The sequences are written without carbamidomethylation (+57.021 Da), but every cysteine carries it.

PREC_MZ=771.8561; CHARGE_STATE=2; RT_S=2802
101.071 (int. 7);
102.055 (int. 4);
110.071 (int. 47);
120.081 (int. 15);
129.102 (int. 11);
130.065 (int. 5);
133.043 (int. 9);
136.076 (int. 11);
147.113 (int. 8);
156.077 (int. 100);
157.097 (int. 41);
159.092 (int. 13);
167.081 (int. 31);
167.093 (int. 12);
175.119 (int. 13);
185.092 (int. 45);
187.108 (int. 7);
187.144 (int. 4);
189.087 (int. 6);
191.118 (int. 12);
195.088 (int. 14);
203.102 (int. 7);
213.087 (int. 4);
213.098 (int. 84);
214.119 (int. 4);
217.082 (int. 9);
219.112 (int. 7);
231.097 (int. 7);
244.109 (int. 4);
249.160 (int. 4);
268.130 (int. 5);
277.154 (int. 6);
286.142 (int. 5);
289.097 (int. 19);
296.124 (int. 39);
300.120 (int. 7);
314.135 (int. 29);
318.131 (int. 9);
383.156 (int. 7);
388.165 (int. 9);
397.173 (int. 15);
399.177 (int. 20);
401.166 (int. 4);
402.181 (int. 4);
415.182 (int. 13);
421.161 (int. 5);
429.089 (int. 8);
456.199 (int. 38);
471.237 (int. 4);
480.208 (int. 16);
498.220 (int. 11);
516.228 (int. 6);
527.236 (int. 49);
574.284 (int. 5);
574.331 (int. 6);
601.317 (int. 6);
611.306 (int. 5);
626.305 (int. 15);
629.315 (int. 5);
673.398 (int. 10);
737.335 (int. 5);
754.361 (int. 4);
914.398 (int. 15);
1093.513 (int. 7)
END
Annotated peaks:
mz,ion
156.077,y1
213.098,y2
527.236,y5
110.071,immonium H
185.092,b2
157.097,a2
296.124,b3-H2O
456.199,y4
167.081,b2-H2O
314.135,b3
399.177,y3
289.097,int(CQ)
626.305,y6
914.398,y8
397.173,b4-H2O
195.088,y2-H2O
415.182,b4
159.092,immonium W
498.220,b5-H2O
217.082,int(SE)
318.131,int(SET)
388.165,int(CQV)
133.043,immonium C(cam)
231.097,int(ET)
300.120,int(SET-H2O)
101.071,immonium Q
203.102,int(TT)
516.228,b5
189.087,int(SE-CO)
601.317,a6
629.315,b6
737.335,y7-NH3
611.306,b6-H2O
286.142,a3
754.361,y7
213.087,int(ET-H2O)
244.109,int(GW)
402.181,int(LCQ)
102.055,immonium E
Likeliest peptide: PSETTLCQVAGWGH
Confidence: high, 99%
Mods: only the fixed ones
Chemical formula: C66H99N19O22S
Explained intensity: 80%
Species: Homo sapiens
Observed mass: 1541.698 Da
Order not shown by the fragments: P1-S2

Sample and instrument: The specimen is from Homo sapiens. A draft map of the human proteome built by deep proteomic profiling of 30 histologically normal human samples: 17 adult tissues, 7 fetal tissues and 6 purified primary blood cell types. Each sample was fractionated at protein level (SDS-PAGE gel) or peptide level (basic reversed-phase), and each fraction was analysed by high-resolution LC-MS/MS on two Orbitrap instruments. The sample: clinical group: histologically normal; time: adult; material: monocytes; extract: SDS-PAGE gel protein fractionation; method: gel fractionation, LTQ Orbitrap Velos; fraction: 20. Method used for fragmentation: HCD.